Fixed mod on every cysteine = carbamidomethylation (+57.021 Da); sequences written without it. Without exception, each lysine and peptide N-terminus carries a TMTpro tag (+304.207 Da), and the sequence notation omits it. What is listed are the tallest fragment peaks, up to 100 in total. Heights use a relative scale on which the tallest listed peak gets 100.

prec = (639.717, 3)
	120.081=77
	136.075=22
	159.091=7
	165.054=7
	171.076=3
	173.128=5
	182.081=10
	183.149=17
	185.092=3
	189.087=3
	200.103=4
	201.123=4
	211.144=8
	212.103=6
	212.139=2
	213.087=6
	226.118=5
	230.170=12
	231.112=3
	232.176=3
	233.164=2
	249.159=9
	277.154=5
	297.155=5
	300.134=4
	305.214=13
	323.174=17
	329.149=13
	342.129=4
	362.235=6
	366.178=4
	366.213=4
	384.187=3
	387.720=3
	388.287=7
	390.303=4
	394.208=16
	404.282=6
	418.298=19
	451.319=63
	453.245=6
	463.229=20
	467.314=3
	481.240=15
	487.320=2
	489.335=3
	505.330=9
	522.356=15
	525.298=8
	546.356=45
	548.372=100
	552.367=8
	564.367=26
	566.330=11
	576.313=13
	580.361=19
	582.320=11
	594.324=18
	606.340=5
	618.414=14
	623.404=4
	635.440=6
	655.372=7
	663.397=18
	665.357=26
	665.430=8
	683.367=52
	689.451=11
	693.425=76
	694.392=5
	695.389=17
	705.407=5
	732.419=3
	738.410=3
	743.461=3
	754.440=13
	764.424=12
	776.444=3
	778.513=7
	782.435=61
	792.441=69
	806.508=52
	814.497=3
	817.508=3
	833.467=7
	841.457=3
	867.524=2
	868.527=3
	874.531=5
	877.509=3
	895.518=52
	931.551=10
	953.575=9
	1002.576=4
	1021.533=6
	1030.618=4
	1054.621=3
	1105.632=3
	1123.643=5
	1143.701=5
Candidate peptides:
* LQFIFTSIDPK | 0.99
Modifications: only the fixed ones
Share of listed intensity explained: 37%
Cleavages seen: 9 of 10
Protein match: Kinetochore protein Spc25 (Spc25, Q3UA16)
Position in protein: 156-166
Order taken from the database: S7-I8
Peaks accounted for: immonium F (120.081), tag ion (305.214), a1 (390.303), b1 (418.298), y1 (451.319), b2 (546.356), y2 (548.372), y3 (663.397), a3 (665.430), b3 (693.425), a4 (778.513), b4 (806.508), b5 (953.575), b6 (1054.621), b7-H2O (1123.643)

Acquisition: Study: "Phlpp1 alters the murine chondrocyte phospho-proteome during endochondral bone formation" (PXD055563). The sample was taken from Mus musculus. The sample: material: chondrocytes; extract: total protein (unenriched); fraction: 01. Peptides were generated by digestion with trypsin. The spectra were recorded on Orbitrap Fusion Lumos.